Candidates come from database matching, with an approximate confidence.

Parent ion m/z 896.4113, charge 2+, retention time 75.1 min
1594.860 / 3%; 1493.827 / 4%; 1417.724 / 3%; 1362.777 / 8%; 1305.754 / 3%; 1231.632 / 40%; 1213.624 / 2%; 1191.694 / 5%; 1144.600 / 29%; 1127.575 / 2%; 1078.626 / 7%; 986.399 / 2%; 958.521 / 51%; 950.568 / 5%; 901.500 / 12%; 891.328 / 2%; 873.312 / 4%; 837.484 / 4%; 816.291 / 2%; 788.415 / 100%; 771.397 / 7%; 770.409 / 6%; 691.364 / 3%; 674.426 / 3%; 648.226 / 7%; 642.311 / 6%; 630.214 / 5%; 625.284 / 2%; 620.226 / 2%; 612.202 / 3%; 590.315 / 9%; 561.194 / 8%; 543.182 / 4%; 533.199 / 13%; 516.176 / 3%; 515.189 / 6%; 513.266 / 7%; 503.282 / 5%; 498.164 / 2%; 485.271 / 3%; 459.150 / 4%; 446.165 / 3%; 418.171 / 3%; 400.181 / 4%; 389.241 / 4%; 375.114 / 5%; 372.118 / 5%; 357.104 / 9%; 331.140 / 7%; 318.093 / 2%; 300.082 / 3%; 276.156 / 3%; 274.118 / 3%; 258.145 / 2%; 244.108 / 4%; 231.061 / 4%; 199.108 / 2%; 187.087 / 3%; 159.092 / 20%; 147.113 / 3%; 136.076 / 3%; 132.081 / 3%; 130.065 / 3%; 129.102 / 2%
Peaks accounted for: 129.102 y1-H2O, 147.113 y1, 159.092 Imm-W, 199.108 int. PT, 231.061 b2, 244.108 int. GW, 258.145 y2-H2O, 274.118 int. WS, 276.156 y2, 300.082 b3-H2O, 318.093 b3, 331.140 int. SGW, 357.104 b4-H2O, 375.114 b4, 389.241 y3, 400.181 int. PTSN, 418.171 int. SGWS, 446.165 int. DSGW, 485.271 y4-H2O, 503.282 y4, 513.266 int. PTSNL, 533.199 a5, 543.182 b5-H2O, 561.194 b5, 590.315 y5, 630.214 b6-H2O, 642.311 int. PTSNLE, 648.226 b6, 691.364 y6, 770.409 y7-H2O, 771.397 y7-NH3, 788.415 y7, 816.291 b7-H2O, 873.312 b8-H2O, 891.328 b8, 901.500 y8, 958.521 y9, 986.399 b9-H2O, 1127.575 y10-NH3, 1144.600 y10, 1213.624 y11-H2O, 1231.632 y11, 1417.724 y12
Suggested sequence: DDSGWSWGLPTSNLEK, 99%
Modified residues: none
Chemical formula: C79H114N20O28
Calculated mass: 1790.8111 Da
Explained intensity: 84%
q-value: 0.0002

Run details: The sample originates from Segatella baroniae B14. The sample: strain: B14; material: cells; medium: M2-B. Proteins were proteolysed with trypsin. Setup: Q Exactive HF, HCD.